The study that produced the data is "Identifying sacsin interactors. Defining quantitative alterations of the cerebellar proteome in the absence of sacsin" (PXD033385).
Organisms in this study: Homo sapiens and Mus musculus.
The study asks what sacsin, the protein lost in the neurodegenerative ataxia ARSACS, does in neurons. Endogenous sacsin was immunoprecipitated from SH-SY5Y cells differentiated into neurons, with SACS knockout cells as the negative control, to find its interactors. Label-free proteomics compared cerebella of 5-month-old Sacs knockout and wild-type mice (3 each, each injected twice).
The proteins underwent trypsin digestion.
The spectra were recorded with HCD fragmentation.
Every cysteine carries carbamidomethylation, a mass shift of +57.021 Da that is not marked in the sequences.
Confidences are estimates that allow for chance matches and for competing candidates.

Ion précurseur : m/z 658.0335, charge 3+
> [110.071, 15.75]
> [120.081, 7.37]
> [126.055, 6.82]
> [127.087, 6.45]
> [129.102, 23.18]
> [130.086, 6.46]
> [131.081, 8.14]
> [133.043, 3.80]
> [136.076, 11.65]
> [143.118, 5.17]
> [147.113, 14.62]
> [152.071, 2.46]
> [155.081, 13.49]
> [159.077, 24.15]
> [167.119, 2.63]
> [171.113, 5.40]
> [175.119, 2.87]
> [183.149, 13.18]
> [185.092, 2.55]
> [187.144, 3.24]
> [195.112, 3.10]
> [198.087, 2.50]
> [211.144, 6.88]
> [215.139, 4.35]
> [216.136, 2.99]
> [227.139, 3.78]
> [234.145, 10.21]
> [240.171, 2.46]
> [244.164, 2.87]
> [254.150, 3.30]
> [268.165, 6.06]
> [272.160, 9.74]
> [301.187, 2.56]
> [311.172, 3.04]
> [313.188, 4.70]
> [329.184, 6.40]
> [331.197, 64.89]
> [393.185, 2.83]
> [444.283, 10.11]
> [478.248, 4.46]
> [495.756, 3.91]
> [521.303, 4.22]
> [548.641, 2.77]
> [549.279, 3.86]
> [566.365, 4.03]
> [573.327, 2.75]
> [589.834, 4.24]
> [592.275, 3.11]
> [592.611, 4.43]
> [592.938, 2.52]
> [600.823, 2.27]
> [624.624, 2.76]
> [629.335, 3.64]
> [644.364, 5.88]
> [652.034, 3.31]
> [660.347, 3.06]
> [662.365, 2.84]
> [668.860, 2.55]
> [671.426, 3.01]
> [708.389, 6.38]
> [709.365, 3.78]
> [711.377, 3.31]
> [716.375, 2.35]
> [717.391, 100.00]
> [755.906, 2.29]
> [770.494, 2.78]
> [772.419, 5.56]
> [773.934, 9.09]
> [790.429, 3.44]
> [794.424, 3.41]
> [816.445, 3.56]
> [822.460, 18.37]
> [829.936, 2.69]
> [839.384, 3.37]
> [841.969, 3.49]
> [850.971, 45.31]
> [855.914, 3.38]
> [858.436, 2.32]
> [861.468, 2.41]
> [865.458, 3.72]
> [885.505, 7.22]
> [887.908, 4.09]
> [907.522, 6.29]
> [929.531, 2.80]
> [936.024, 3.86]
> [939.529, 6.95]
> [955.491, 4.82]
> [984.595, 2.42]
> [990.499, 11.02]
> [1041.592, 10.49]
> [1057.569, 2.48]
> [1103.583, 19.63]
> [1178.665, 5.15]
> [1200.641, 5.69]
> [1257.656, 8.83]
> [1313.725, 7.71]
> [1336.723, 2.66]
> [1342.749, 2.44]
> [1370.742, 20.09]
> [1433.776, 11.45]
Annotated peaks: y14++ 717.39; y3 331.20; y17++ 850.97; b2 159.08; y1-H2O 129.10; y16++ 822.46; imm H 110.07; y1 147.11; internal GP 155.08; internal PL-CO 183.15; y14 1433.78; y10 1041.59; y2 234.15; y4 444.28; b3 272.16; y15++ 773.93; a2 131.08; y8 885.51; internal PL 211.14; y1-NH3 130.09; internal GP-CO 127.09; b4 329.18; y14-H2O++ 708.39; y18++ 907.52; internal LGP 268.17; y6 644.36; y7 772.42; internal GL 171.11; internal GL-CO 143.12; y11 1178.67; y3-H2O 313.19; y11++ 589.83; y10++ 521.30; internal PGTHGV 549.28; y19++ 936.02; y17-H2O++ 841.97; p-H2O+++ 652.03; b3-H2O 254.15; y13-NH3++ 660.35; b4-H2O 311.17; y2-H2O 216.14; a3 244.16; internal PGTH 393.19; y5 573.33; y13 1336.72; a4 301.19; internal PS 185.09; y13++ 668.86; b18-NH3++ 861.47; b16-H2O++ 755.91
Candidate peptides:
#1 TGLGPLPGTHGVLQAEIPSK, 0.99
PTMs: none | Elemental formula: C88H146N24O27 | Monoisotopic mass: 1971.0789 Da | Error: -0.1 ppm | Explained intensity: 70% | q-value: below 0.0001 | Organism: Mus musculus